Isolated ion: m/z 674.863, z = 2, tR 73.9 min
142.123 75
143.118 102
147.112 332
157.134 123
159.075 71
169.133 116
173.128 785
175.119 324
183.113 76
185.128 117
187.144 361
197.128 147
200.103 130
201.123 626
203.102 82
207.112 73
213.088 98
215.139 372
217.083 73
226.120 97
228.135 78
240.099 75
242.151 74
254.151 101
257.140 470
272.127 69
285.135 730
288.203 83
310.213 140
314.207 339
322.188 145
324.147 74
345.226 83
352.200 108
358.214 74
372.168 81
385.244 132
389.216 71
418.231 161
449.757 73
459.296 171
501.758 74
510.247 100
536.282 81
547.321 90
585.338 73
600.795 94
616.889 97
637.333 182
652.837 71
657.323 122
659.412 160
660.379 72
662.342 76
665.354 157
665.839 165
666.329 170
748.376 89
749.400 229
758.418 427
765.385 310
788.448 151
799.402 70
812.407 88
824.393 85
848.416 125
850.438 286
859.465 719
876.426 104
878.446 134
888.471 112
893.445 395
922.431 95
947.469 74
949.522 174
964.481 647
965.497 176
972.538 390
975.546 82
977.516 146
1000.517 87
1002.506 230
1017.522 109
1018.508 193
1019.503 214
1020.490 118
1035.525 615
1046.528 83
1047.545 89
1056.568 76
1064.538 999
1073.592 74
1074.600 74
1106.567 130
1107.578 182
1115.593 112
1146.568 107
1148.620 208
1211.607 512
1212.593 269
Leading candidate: SLLAAQQTFVDR
P(correct): 99%
Formula: C59H97N17O19; Monoisotopic mass: 1347.7147 Da; Precursor neutral mass: 1347.711 Da
Fragment annotation: a(2) 173.128 | y(1) 175.119 | b(2)-H2O 183.113 | b(2) 201.123 | b(3) 314.207 | b(4) 385.244 | y(3) 389.216 | y(4) 536.282 | y(5) 637.333 | y(6) 765.385 | y(7)-NH3 876.426 | y(7) 893.445 | y(8)-NH3 947.469 | y(8) 964.481 | y(9)-H2O 1017.522 | y(9)-NH3 1018.508 | y(9)-NH3 M+1 1019.503 | y(9) 1035.525 | y(10) 1148.620

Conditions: Sampled organism(s): Cricetulus griseus. Experimental condition: strain: CHO-K1 (monoclonal antibody producing); material: cells; medium: SFM-II; treatment: 37 °C (no shift). Enzymatic digestion was performed using trypsin. Mass spectrometer: Orbitrap Eclipse. Fragmentation method: HCD.